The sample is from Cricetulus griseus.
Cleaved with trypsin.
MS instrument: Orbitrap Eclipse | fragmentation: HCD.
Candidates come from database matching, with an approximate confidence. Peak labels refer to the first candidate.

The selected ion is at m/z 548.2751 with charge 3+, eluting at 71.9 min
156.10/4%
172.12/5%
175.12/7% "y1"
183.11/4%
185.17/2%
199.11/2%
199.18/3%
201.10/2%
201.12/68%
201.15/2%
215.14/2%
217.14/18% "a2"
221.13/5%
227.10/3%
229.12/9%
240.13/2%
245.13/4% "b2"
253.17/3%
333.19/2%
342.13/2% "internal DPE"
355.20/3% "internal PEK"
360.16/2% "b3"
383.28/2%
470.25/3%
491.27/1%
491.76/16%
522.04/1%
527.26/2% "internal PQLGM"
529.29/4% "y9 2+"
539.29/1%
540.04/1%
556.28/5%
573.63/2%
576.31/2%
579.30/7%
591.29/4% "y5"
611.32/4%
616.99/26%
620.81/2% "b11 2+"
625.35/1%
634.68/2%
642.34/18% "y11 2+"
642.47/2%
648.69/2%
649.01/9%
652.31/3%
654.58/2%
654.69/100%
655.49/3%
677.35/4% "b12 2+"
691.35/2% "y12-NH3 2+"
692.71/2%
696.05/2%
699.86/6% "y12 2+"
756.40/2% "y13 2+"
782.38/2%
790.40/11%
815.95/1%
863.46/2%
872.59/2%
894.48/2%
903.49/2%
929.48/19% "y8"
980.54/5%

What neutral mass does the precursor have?
1641.803 Da, the result of (m/z minus 1.00728) times 3.

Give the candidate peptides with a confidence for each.
MLDPEKPQLGMIDR
Estimated confidence: 90%

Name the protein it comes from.
Poly [ADP-ribose] polymerase 1 (PARP1, Q9R152), residues 143 to 156 (not unique: other genes encoding it, 2).